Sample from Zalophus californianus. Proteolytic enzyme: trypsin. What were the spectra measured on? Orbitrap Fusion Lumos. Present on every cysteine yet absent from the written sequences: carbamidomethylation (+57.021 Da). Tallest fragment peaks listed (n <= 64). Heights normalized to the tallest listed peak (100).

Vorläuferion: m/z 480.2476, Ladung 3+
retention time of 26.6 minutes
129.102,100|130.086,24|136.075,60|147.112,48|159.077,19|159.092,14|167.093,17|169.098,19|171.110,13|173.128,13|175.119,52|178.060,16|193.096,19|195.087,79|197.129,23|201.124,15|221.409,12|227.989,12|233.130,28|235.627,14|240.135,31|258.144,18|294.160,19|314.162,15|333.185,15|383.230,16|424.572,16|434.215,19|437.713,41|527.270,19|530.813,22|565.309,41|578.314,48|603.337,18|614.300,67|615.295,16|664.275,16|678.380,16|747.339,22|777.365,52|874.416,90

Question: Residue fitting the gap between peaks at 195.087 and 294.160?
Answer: Gap: 99.073 | Match: valine (V) | Residue mass: 99.068

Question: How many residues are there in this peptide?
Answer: 14 amino acid residues.

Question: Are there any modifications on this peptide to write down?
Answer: Modifications to report: none.

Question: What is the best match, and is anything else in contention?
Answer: GHVSALPYSGHSAR
Certainty: near certain
Runners-up: none close

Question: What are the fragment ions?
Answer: 136.075 is Imm-Y, 159.077 is int(SA), 167.093 is a2, 175.119 is y1, 195.087 is b2, 235.627 is y4^2+, 240.135 is int(VSA-18), 258.144 is int(VSA), 294.160 is b3, 333.185 is y3, 434.215 is b5-18, 437.713 is y8^2+, 527.270 is y5, 565.309 is b6, 614.300 is y6, 777.365 is y7, 874.416 is y8

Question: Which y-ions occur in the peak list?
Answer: y1, y3, y4, y5, y6, y7 and y8.

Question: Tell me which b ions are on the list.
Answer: b2, b3 and b6.

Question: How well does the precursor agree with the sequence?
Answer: Theoretical m/z = 480.2444, thus error = +6.7 ppm.

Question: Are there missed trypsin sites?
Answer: Missed cleavages: none.